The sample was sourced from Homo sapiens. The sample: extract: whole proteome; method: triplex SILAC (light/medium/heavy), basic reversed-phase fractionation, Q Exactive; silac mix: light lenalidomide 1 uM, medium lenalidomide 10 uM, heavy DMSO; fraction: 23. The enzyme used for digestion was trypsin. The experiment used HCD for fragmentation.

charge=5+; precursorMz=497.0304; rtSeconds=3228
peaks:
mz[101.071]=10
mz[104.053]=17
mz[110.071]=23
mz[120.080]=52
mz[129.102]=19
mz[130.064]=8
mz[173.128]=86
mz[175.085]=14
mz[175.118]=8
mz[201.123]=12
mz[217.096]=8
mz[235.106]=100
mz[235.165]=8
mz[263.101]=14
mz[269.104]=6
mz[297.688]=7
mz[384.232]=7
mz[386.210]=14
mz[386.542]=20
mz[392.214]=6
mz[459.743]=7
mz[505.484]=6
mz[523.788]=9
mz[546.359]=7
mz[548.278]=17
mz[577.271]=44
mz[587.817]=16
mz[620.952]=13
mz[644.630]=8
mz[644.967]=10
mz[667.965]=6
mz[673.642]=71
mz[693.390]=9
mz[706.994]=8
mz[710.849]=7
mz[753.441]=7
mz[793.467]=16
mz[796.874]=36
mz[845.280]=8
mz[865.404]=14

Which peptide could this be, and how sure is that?
DFTVSAMHGDMDQKERDVIMR
Estimated probability: 99%

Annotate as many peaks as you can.
175.12,y1
459.74,y7^2
523.79,y8^2
587.82,y9^2
392.21,y9^3
710.85,y11^2
796.87,y13^2
865.40,y14^2
577.27,y14^3
620.95,y15^3
644.63,y16^3
673.64,y17^3
263.10,b2
235.11,a2
173.13,TV-CO internal
201.12,TV internal
269.10,MH internal
101.07,imm Q
104.05,imm M
110.07,imm H
120.08,imm F
644.97,y16^3 M+1

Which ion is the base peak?
The ion a2 gives the peak at m/z 235.106; it corresponds to the first 2 residues (DF), charge 1+, minus CO.

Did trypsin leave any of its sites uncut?
No cut occurred after K14 and R16, so the count is 2.

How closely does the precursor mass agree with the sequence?
The computed m/z is 497.0322; the error is therefore -3.6 ppm.

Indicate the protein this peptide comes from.
Eukaryotic initiation factor 4A-I (EIF4A1, P60842), residues 296 to 316.